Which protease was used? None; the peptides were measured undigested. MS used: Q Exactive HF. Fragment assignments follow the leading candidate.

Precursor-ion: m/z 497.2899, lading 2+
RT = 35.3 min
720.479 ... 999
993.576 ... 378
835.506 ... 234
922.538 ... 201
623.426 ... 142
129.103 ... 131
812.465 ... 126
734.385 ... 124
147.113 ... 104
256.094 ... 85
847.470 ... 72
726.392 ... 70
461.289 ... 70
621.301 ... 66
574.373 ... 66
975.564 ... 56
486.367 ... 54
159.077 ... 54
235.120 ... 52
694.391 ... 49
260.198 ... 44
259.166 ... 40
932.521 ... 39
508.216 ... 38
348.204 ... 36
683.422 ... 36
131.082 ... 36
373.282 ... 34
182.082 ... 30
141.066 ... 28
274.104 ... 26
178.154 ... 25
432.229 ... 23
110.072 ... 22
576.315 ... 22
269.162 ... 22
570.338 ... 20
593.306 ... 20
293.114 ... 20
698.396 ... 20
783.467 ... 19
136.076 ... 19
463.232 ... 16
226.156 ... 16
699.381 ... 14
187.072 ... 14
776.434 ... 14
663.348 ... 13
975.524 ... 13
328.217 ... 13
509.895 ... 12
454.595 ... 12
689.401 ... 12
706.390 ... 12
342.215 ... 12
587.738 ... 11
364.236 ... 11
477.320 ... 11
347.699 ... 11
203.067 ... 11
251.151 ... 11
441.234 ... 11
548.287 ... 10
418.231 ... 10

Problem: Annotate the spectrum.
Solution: 147.113 is y1 | 260.198 is y2 | 373.282 is y3 | 486.367 is y4 | 623.426 is y5 | 720.479 is y6 | 835.506 is y7 | 922.538 is y8 | 159.077 is b2 | 274.104 is b3 | 508.216 is b5 | 621.301 is b6 | 734.385 is b7 | 847.470 is b8 | 129.103 is y1-H2O | 141.066 is b2-H2O | 256.094 is b3-H2O | 131.082 is a2 | 593.306 is a6 | 706.390 is a7 | 993.576 is precursor | 203.067 is internal SD | 235.120 is internal PH | 251.151 is internal HI | 348.204 is internal PHI | 364.236 is internal HII | 461.289 is internal PHII | 463.232 is internal DPHI | 477.320 is internal HIII | 574.373 is internal PHIII | 110.072 is immonium H

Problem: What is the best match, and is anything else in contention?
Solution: ASDPHIIIK - firm

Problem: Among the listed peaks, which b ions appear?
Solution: b2, b3, b5, b6, b7 and b8.

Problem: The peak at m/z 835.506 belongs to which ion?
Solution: Identity of m/z 835.506: y7 - the last 7 residues (DPHIIIK), charge 1+.